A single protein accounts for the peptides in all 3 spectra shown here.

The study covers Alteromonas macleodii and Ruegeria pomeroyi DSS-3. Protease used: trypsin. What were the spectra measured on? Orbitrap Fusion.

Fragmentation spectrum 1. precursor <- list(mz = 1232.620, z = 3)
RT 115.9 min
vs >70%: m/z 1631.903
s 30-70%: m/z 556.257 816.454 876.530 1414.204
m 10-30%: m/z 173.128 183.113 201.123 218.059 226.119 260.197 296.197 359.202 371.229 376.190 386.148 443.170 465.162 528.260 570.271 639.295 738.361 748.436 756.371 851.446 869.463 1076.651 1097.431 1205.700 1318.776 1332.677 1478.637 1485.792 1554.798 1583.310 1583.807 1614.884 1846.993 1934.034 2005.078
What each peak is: y2 260.197, y6 748.436, y7 876.530, y9 1076.651, y10 1205.700, y11 1318.776, y14 1631.903, y14^2 816.454, y16 1846.993, y17 1934.034, y18 2005.078, y25^2 1332.677, y26^2 1414.204, y29^2 1554.798, y30^2 1583.310, b2 201.123, b4 371.229, b8 756.371, b9 869.463, y14-NH3 1614.884, b2-H2O 183.113, b3-H2O 296.197, b6-H2O 570.271, b8-H2O 738.361, b9-H2O 851.446, a2 173.128, internal GC[Carbamidomethyl] 218.059, internal QP 226.119, internal C[Carbamidomethyl]GPA 386.148, internal YDAD 465.162, y30^2 M+1 1583.807
Proposed peptides: {"VTIGC[Carbamidomethyl]GPAIYDADASTVASSQPSELETVKNNFLIK": "99%"}
Probably co-isolated: FIDLPPGEEAC[Carbamidomethyl]FNDASWGPNPNAVNDC[Carbamidomethyl]DFSPSR (3+, m/z 1232.53): y3 359.202, b3 376.190, y9 1097.431, y13 1478.637

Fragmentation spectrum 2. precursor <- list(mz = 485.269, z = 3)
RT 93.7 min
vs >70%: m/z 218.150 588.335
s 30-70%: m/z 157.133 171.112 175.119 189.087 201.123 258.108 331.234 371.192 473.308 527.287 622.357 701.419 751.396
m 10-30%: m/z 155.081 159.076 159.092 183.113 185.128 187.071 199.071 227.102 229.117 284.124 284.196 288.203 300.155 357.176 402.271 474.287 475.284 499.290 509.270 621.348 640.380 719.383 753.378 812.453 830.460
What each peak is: y2 218.150, y3 331.234, y4 402.271, y5 473.308, y6 588.335, y7 701.419, y8 830.460, b2 171.112, b3 284.196, b6 527.287, b8 753.378, y2-NH3 201.123, y8-H2O 812.453, b6-H2O 509.270, a6 499.290, internal GP 155.081, internal LA-CO 157.133, internal AD-CO 159.076, internal LA 185.128, internal AD 187.071, internal PE 227.102, internal LD 229.117, internal DAA 258.108, internal GPE 284.124, internal LAD 300.155, internal GLAD 357.176, internal LDAA 371.192
Proposed peptides: {"LGLADGPELDAAIAK": "99%"}

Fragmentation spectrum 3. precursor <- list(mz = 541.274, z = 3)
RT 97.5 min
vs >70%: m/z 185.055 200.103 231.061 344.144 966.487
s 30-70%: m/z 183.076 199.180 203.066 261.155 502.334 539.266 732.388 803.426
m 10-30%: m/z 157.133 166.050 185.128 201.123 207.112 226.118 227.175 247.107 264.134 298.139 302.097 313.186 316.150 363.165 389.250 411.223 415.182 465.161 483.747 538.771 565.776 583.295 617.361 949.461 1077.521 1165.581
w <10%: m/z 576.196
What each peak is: y2 261.155, y3 389.250, y4 502.334, y5 617.361, y6 732.388, y7 803.426, y8 966.487, y8^2 483.747, y10 1165.581, y10^2 583.295, b2 231.061, b3 344.144, y8-NH3 949.461, y9-NH3 1077.521, y9-H2O^2 538.771, y9-NH3^2 539.266, a2 203.066, a3 316.150, internal IA-CO 157.133, internal IA 185.128, internal LI-CO 199.180, internal AQ 200.103, internal LI 227.175, internal ADD 302.097, internal IAQ 313.186, internal AQY 363.165, internal ADDL 415.182, internal YADD 465.161
Proposed peptides: {"DDLIAQYADDLKNK": "99%"}

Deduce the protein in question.
DUF2853 family protein (SPO3859, Q5LLR2, Ruegeria pomeroyi).

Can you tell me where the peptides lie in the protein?
DDLIAQYADDLKNK (5-18), VTIGCGPAIYDADASTVASSQPSELETVKNNFLIK (31-65), LGLADGPELDAAIAK (67-81).

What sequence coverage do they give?
64 of 113 residues, which is 57%.